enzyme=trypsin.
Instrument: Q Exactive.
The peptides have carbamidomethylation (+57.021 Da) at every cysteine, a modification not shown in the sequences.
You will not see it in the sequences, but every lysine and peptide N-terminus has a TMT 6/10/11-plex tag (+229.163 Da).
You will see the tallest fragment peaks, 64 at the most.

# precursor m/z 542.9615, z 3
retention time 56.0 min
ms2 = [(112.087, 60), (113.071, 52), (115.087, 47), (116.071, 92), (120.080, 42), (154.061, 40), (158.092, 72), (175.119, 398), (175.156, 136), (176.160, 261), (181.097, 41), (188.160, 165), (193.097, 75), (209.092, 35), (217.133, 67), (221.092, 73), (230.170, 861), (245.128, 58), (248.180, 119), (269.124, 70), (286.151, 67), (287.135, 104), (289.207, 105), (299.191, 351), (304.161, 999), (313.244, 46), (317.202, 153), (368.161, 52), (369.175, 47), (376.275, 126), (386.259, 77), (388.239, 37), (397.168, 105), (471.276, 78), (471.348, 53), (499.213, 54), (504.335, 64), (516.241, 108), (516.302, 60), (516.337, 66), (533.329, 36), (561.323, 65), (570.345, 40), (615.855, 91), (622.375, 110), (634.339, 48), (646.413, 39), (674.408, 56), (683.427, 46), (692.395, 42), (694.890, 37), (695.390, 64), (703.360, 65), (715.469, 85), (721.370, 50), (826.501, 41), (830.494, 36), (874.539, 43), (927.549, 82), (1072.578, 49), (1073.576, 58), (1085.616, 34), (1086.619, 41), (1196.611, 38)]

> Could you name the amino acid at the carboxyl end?
R = arginine.

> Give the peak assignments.
175.119 y1 +R | 304.161 y2 +E | 516.241 y4 +PD | 615.855 y8 2+ | 397.168 b1 +S[Phospho] | 158.092 y1-NH3 | 286.151 y2-H2O | 287.135 y2-NH3 | 499.213 y4-NH3 | 369.175 a1 | 570.345 int KPD | 683.427 int LKPD | 715.469 int PFLK | 927.549 int PFLKPD | 112.087 immonium R-NH3 | 120.080 immonium F | 230.170 intact tag

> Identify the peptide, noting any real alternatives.
1. S[Phospho]PFLKPDER (confidence 99%)

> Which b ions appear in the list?
b1.

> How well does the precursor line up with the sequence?
From the calculated m/z, 542.9601, an error of +2.6 ppm follows.

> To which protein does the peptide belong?
Splicing factor, arginine/serine-rich 19 (SCAF1, Q9H7N4), residues 874 to 882.